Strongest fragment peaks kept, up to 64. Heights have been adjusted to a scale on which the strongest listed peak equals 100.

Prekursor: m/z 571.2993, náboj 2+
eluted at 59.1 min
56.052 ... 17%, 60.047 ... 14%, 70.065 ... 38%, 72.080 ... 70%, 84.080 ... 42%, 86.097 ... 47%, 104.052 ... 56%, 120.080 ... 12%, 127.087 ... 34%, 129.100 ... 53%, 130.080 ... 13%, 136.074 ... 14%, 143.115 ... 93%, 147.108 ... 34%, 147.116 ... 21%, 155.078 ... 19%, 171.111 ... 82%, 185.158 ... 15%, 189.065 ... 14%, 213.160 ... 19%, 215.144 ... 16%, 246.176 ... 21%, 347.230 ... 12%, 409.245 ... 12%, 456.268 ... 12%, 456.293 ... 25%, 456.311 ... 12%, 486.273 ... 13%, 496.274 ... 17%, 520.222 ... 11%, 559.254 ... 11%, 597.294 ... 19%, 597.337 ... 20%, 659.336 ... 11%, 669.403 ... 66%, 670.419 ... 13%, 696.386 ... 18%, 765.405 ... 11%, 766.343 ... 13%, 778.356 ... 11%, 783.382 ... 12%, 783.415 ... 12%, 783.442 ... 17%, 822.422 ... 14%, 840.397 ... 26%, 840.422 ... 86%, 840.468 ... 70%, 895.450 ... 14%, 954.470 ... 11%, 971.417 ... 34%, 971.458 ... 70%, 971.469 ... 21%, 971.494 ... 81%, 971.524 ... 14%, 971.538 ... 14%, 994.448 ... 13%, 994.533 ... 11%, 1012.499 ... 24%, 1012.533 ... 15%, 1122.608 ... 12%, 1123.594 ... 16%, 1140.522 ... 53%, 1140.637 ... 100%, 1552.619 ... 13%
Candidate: AVMGSVTSYVK (very high)
Modifications: none; Theoretical neutral mass: 1140.5849 Da; Protein match: Universal stress protein (Lreu_1769, A5VMD4); Residues: 126-136; Species: Limosilactobacillus reuteri
Ion assignments: 147.116 -> y1; 246.176 -> y2; 409.245 -> y3; 496.274 -> y4; 597.337 -> y5; 696.386 -> y6; 783.415 -> y7; 840.468 -> y8; 971.494 -> y9; 171.111 -> b2; 129.100 -> y1-H2O; 765.405 -> y7-H2O; 822.422 -> y8-H2O; 954.470 -> y9-NH3; 143.115 -> a2; 72.080 -> Imm-V; 84.080 -> Imm-K-NH3; 104.052 -> Imm-M; 136.074 -> Imm-Y

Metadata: Recorded for this sample: organism: Lactobacillus reuteri; strain: ATCC 23272; material: cell pellet; time: 60 h growth; medium: MRS broth, anaerobic. The protease here was trypsin. The instrument in this experiment was TripleTOF 5600.